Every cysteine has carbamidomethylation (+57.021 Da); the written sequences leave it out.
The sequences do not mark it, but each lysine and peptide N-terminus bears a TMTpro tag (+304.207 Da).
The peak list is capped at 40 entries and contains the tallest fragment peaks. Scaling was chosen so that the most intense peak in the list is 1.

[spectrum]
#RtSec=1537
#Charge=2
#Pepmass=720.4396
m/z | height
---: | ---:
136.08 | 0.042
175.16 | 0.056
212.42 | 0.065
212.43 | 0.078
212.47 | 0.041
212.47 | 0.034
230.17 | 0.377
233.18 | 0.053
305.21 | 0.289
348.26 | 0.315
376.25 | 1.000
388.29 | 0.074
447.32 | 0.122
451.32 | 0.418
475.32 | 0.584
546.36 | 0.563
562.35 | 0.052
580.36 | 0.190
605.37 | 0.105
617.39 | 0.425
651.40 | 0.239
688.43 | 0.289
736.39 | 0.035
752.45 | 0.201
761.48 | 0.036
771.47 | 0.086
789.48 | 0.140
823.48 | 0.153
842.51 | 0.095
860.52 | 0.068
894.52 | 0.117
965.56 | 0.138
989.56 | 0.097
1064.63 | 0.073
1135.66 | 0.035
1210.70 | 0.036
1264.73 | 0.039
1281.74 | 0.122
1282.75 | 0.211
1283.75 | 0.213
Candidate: AVAAATAEK
Probability: 99%
Monoisotopic mass: 1438.8641 Da; Matched intensity: 78%; Bonds covered: 8 of 8; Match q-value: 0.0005; Precursor neutral mass: 1438.865 Da; Order not shown by the fragments: none
Peaks accounted for: 451.32 (y1), 580.36 (y2), 651.40 (y3), 752.45 (y4), 823.48 (y5), 894.52 (y6), 965.56 (y7), 1064.63 (y8), 376.25 (b1), 475.32 (b2), 546.36 (b3), 617.39 (b4), 688.43 (b5), 789.48 (b6), 860.52 (b7), 989.56 (b8), 562.35 (y2-H2O), 771.47 (b6-H2O), 842.51 (b7-H2O), 348.26 (a1), 447.32 (a2), 761.48 (a6), 305.21 (intact tag)

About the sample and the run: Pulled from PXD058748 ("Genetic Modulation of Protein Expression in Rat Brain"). Organism: Rattus norvegicus. Experimental condition: material: whole brain. The proteins underwent trypsin digestion. For these measurements the instrument was Orbitrap Fusion and fragmentation was done by HCD.